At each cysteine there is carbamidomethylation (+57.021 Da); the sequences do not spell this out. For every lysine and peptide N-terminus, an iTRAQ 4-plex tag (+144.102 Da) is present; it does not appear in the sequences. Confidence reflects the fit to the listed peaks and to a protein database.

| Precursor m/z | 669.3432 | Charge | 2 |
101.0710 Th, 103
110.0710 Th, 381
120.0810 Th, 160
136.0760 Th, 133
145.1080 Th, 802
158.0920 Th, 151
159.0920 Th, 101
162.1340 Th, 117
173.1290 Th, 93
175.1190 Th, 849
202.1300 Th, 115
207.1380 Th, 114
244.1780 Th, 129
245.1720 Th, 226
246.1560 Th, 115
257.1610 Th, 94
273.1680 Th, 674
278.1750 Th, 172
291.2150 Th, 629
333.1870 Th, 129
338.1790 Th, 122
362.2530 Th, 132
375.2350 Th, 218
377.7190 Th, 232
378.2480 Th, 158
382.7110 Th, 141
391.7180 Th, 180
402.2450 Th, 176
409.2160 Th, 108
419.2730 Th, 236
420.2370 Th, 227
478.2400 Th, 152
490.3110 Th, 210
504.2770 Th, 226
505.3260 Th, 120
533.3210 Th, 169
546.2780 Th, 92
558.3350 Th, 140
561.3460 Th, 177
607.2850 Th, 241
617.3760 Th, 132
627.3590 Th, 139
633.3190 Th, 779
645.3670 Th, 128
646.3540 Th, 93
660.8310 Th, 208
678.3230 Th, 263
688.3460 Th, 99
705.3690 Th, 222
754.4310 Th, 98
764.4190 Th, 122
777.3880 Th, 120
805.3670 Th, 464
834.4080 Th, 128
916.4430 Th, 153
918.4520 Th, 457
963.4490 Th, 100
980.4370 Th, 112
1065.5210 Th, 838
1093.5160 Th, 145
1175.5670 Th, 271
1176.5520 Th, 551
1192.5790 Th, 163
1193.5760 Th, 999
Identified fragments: Q immonium = 101.0710 | F immonium = 120.0810 | tag ion = 145.1080 | y1-NH3 = 158.0920 | y1 = 175.1190 | a1 = 245.1720 | y2-NH3 = 257.1610 | b1 = 273.1680 | y3 = 375.2350 | b2 = 420.2370 | y4 = 504.2770 | a3 = 505.3260 | b3 = 533.3210 | y5 = 633.3190 | precursor-NH3++ = 660.8310 | b5-NH3 = 688.3460 | b5 = 705.3690 | y7 = 805.3670 | b6 = 834.4080 | y8 = 918.4520 | b7 = 963.4490 | y9 = 1065.5210
Hits:
* QFLGDEETVR [99%]
Modified residues: only the fixed ones | Elemental formula: C55[13C]3H92N15[15N]O20 | Mass error: -2.0 ppm | Bonds covered: 7 of 9 | Protein match: Phosphoglycerate mutase 1 (Pgam1, Q9DBJ1) | Protein positions: 231-240 | Species: Mus musculus | Precursor neutral mass: 1336.672 Da | Cleavage: one end was not made by the enzyme

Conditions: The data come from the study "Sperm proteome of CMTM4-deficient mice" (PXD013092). In terms of species, the sample is from Mus musculus. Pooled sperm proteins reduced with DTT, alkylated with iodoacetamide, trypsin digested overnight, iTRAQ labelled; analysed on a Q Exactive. Sample details: material: sperm; itraq mix: Cmtm4 knockout and wild type. Protein digestion was performed with trypsin. Instrument: Q Exactive.